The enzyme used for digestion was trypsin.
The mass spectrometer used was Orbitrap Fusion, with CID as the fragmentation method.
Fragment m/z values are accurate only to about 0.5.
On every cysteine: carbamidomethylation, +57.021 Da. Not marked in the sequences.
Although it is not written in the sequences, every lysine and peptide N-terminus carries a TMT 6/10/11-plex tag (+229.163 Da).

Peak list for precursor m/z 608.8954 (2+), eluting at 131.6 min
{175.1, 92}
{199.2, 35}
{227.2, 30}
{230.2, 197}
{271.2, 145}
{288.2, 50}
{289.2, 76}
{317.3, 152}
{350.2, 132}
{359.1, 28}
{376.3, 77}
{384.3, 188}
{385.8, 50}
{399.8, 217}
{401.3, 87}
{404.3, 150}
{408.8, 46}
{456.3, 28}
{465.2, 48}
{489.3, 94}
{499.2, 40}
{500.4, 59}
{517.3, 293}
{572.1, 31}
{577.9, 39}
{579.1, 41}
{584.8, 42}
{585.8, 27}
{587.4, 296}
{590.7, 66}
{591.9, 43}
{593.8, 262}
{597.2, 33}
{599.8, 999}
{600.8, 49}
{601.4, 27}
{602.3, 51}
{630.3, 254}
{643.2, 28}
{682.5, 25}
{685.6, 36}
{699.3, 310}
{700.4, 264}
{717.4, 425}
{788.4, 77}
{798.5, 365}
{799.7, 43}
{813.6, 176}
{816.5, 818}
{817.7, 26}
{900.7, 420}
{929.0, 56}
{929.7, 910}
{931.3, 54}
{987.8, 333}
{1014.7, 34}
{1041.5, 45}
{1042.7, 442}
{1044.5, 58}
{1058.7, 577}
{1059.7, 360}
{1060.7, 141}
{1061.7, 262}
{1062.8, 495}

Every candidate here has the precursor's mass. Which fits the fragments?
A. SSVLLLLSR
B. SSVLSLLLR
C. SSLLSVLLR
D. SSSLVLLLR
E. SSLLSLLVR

It's C: SSLLSVLLR. Count of matched b and y ions: 7 for A, 11 for B, 16 for C, 10 for D and 12 for E.

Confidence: very high
Assignments:
175.1,y1
288.2,y2
401.3,y3
500.4,y4
587.4,y5
813.6,y7
900.7,y8
317.3,b1
404.3,b2
517.3,b3
630.3,b4
717.4,b5
816.5,b6
929.7,b7
1042.7,b8
271.2,y2-NH3
384.3,y3-NH3
682.5,y6-H2O
499.2,b3-H2O
798.5,b6-H2O
289.2,a1
376.3,a2
489.3,a3
599.8,precursor-H2O^2+